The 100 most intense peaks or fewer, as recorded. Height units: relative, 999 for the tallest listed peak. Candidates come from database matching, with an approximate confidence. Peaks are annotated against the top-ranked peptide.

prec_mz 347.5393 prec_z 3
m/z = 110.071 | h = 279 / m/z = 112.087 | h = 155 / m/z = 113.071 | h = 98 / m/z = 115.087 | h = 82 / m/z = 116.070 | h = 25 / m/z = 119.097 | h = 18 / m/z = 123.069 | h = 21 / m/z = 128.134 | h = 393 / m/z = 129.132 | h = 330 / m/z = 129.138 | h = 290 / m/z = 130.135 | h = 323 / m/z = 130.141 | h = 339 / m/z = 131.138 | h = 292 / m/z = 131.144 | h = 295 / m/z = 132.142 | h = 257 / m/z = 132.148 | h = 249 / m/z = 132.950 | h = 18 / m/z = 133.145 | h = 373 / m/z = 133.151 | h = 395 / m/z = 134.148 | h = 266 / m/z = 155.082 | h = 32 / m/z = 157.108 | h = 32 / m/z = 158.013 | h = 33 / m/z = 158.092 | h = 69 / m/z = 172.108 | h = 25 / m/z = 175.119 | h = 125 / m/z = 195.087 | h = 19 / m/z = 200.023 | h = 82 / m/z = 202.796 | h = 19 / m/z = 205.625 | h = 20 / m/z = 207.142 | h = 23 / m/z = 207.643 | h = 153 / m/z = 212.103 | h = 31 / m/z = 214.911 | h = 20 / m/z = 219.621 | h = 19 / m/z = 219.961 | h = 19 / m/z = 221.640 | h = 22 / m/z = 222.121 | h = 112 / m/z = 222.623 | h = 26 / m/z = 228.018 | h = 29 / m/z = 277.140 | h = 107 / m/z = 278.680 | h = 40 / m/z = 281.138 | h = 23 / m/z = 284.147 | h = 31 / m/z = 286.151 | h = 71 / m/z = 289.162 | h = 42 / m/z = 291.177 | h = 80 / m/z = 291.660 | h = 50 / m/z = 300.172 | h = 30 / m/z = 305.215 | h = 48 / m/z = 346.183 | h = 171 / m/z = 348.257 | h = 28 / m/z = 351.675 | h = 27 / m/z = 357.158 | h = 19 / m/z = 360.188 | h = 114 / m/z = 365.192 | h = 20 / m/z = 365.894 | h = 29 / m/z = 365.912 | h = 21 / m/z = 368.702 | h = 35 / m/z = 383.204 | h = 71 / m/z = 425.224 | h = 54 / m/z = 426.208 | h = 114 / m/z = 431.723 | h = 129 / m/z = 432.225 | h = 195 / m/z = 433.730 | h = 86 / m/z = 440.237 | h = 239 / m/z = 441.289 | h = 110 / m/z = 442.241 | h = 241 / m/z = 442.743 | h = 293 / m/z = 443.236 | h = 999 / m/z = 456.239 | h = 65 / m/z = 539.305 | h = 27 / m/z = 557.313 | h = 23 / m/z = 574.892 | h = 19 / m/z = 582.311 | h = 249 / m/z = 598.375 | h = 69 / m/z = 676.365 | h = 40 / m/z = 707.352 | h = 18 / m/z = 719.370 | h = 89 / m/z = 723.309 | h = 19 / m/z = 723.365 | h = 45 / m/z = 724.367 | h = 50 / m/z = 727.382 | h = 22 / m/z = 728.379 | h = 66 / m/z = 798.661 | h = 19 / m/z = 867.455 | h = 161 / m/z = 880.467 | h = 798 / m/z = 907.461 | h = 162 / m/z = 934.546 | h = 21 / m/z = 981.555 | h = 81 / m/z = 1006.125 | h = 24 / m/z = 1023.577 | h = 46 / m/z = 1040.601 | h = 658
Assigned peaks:
| m/z | ion |
|---|---|
| 110.071 | imm(H) |
| 112.087 | imm(R-NH3) |
| 128.134 | reporter ion |
| 129.132 | reporter ion |
| 129.138 | reporter ion |
| 130.135 | reporter ion |
| 130.141 | reporter ion |
| 131.138 | reporter ion |
| 131.144 | reporter ion |
| 132.142 | reporter ion |
| 132.148 | reporter ion |
| 133.145 | reporter ion |
| 133.151 | reporter ion |
| 134.148 | reporter ion |
| 157.108 | y1-H2O |
| 158.092 | y1-NH3 |
| 175.119 | y1 |
| 212.103 | internal PGG |
| 221.640 | b1²⁺ |
| 222.121 | y5²⁺ |
| 222.623 | y5²⁺ 13C |
| 289.162 | y3 |
| 291.177 | b2-NH3²⁺ |
| 291.660 | y6-NH3²⁺ |
| 300.172 | y6²⁺ |
| 305.215 | cleaved tag |
| 426.208 | y5-NH3 |
| 443.236 | y5 |
| 582.311 | y6-NH3 |
| 598.375 | b2 |
| 1040.601 | p |
Rank 1: [+304.2071]-HRPGGGR
ID confidence: very likely, 85%
Competing matches: another sequence or form (long shot, 15%)
PTMs: a TMTpro tag on the N-terminus; Formula: C37[13C]7H74N16[15N]2O11; Share of listed intensity explained: 60%; Species: Rattus norvegicus; Measured neutral mass: 1039.596 Da; Stretches of unproven order: P3-G4

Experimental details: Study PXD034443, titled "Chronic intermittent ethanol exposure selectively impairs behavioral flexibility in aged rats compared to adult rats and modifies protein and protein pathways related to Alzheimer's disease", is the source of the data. Sample origin: Rattus norvegicus. The peptides result from digestion with trypsin. Instrument | Q Exactive HF.